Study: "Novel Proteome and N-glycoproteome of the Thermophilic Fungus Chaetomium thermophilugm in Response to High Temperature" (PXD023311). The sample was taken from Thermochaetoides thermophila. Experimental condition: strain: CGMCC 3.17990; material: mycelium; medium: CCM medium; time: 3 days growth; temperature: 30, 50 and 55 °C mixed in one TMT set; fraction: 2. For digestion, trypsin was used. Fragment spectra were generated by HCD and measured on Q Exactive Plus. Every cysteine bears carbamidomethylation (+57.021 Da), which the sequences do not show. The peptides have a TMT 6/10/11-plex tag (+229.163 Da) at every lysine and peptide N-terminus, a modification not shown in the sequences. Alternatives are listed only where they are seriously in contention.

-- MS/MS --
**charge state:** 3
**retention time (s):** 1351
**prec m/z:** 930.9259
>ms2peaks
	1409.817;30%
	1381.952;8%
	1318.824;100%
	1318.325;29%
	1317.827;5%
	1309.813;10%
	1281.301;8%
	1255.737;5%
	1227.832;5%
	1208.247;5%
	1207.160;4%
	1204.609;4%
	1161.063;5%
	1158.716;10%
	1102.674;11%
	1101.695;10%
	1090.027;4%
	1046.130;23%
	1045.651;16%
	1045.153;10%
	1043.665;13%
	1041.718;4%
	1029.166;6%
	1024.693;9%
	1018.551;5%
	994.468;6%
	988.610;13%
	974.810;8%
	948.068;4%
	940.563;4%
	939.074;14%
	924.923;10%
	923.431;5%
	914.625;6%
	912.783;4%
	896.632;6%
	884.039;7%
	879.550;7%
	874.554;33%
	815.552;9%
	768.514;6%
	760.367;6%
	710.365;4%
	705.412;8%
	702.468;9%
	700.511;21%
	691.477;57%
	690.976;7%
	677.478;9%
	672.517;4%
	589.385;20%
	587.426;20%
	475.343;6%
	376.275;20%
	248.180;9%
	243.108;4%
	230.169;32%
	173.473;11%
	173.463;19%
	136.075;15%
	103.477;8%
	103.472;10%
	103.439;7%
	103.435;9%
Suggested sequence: KIPVQKPGPDEVLINVK 99%
Modifications: only the fixed ones
Molecular formula: C118[13C]16H228N26[15N]4O32
Monoisotopic mass: 2789.7554 Da
Precursor mass error: +0.2 ppm
Matched intensity: 56%
Cleavages seen: 13 of 16
Source protein: alcohol dehydrogenase (CTHT_0004620, G0RXX4)
Residues whose order the peaks leave open: P3-V4, P7-G8, P9-D10
Fragment assignments: whole tag (230.169), y1 (376.275), y2 (475.343), b1 (587.426), y3 (589.385), a2 (672.517), b6++ (691.477), b2 (700.511), y4 (702.468), y11++ (705.412), b8++ (768.514), y5 (815.552), b10++ (874.554), y12++ (884.039), b4 (896.632), y6 (914.625), p-H2O+++ (924.923), b11++ (939.074), y13++ (948.068), b12++ (988.610), b5 (1024.693), y7 (1043.665), b13++ (1045.153), b13++ 13C (1045.651), y15++ (1046.130), b14++ (1101.695), y16++ (1102.674), b16++ (1208.247), y9 (1255.737), b6 (1381.952), y11 (1409.817)